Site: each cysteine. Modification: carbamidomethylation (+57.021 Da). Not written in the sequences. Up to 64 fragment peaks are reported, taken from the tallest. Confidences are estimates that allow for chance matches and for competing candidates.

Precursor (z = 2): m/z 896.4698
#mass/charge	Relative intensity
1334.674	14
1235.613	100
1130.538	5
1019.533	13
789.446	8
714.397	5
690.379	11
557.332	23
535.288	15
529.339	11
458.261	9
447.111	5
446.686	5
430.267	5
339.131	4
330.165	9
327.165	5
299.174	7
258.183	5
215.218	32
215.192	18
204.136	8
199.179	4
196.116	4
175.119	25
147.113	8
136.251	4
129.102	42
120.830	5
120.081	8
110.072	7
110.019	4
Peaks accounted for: 175.12 y1, 327.17 b3-H2O, 330.17 int. TDL, 430.27 a4, 458.26 b4, 529.34 a5, 557.33 b5, 690.38 y6, 789.45 y7, 1019.53 y9, 1235.61 y11, 1334.67 y12
ID: KTDLVSETEVSSLVER
Est. probability: 90%
Mods: none
Elemental formula: C75H130N20O30
Mass error: -0.6 ppm
Share of listed intensity explained: 54%
Backbone bonds with an ion: 6 of 15
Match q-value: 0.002
Taxon: Brachypodium distachyon
Neutral mass: 1790.925 Da
Specificity: one end was not made by the enzyme

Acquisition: The sample is from Brachypodium distachyon. The study looks for proteins that interact with the Brachypodium distachyon Regulator of Stress and Flowering protein (BdRFS) in healthy leaf tissue. An N-terminally His-SUMO-tagged BdRFS, truncated by its first 45 residues to make it soluble, was used as bait for co-immunoprecipitation, and the eluted proteins were identified by LC-MS/MS. The sample: material: leaf; health: healthy; extract: co-immunoprecipitation eluate, in-gel trypsin digest. Digestion enzyme: trypsin. Tandem mass spectra were obtained on Q Exactive HF. Charge deconvolution was applied to those fragments whose charge was readable.